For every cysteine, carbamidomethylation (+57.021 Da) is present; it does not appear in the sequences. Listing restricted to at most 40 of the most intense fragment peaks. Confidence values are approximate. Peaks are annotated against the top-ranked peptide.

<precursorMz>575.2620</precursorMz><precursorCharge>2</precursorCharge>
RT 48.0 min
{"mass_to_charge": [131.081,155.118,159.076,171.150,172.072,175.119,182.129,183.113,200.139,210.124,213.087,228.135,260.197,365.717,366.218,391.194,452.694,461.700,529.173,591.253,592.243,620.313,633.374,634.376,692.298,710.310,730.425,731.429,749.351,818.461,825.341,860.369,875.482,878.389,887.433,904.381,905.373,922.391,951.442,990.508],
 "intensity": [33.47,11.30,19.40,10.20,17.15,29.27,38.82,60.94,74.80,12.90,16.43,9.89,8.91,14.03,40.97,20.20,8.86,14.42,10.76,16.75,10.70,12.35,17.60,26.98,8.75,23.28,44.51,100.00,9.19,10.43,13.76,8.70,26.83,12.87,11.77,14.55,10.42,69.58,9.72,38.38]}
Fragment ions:
y1 175.119
y3 391.194
y5 710.310
y6 825.341
y7 922.391
y7++ 461.700
b2 228.135
y4-H2O 591.253
y4-NH3 592.243
y5-H2O 692.298
y7-H2O 904.381
y7-NH3 905.373
y7-H2O++ 452.694
b2-H2O 210.124
a2 200.139
Suggested sequence: QVPDTW[+31.9898]SER
Est. probability: 0.90
Molecular formula: C48H72N14O19
Monoisotopic mass: 1148.5098 Da
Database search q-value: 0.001
Organism: Mycobacterium tuberculosis
Precursor neutral mass: 1148.509 Da
Stretches of unproven order: Q1-V2, T5-W6, S7-E8

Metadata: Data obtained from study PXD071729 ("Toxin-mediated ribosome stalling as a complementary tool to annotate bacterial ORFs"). Sample from Mycobacterium tuberculosis H37Rv. Proteolysis was carried out with trypsin. Spectrometer: Orbitrap Eclipse.